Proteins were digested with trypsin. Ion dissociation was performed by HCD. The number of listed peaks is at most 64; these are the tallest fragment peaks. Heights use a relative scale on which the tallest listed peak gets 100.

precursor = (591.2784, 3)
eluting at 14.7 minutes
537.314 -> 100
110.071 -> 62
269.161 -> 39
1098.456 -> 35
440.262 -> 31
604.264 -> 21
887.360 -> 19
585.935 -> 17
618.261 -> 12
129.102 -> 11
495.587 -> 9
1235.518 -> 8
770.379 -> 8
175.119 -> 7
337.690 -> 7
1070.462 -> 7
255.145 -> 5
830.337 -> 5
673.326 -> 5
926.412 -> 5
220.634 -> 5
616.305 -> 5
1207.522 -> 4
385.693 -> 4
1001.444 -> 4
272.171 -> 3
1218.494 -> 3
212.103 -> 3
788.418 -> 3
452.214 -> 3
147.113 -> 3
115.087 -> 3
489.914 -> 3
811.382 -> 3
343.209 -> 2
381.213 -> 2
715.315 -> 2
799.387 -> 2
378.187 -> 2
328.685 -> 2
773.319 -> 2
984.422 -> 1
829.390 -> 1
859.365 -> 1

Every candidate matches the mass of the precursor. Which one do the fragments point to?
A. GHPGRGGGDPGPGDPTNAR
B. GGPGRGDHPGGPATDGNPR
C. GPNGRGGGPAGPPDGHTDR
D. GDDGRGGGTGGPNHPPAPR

Candidate D. Ion types: b and y; matched: 2 for A, 4 for B, 1 for C and 17 for D.

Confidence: 0.99
Identified fragments:
  110.07 H immonium
  175.12 y1
  212.10 int(PN)
  220.63 y4^2
  255.15 y2-NH3
  269.16 y5^2
  272.17 y2
  337.69 y6^2
  343.21 y3
  440.26 y4
  495.59 y16^3
  537.31 y5
  618.26 b14^2
  715.32 b16^2
  773.32 b9
  788.42 y7
  830.34 b10
  859.37 a11
  887.36 b11
  984.42 b12
  1070.46 a13
  1098.46 b13
  1207.52 a14
  1218.49 b14-NH3
  1235.52 b14